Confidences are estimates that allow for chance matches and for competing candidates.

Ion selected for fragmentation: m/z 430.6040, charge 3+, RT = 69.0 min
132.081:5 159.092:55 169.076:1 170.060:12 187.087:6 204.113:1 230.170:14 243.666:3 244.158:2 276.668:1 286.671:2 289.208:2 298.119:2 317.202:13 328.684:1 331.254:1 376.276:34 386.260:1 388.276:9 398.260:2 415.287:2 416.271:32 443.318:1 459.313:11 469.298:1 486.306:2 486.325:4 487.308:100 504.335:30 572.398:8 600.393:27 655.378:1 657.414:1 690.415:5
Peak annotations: 376.276 [y1] | 504.335 [y2] | 690.415 [y3] | 317.202 [b1] | 416.271 [b2] | 487.308 [b3] | 600.393 [b4] | 486.325 [y2-H2O] | 244.158 [y2-NH3++] | 398.260 [b2-H2O] | 469.298 [b3-H2O] | 289.208 [a1] | 388.276 [a2] | 459.313 [a3] | 572.398 [a4] | 159.092 [W immonium] | 230.170 [whole tag]
Hits:
  [TMT6plex]-SVALWQK[TMT6plex] (prob. 99%)
Modifications: a TMT 6/10/11-plex tag on the N-terminus and a TMT 6/10/11-plex tag on K7
Theoretical neutral mass: 1288.7909 Da
Backbone bonds with an ion: 6 of 6
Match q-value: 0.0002
Observed mass: 1288.790 Da
Order taken from the database: none

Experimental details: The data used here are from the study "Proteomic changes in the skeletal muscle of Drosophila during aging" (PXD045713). Organism: Drosophila melanogaster. Experimental condition: run type: fraction series; strain: w1118; material: thorax (skeletal muscle), male; mixed conditions: age 1 week and 8 weeks; fraction: 12. Digest: trypsin. Instrument: Orbitrap Fusion (fragmentation by HCD).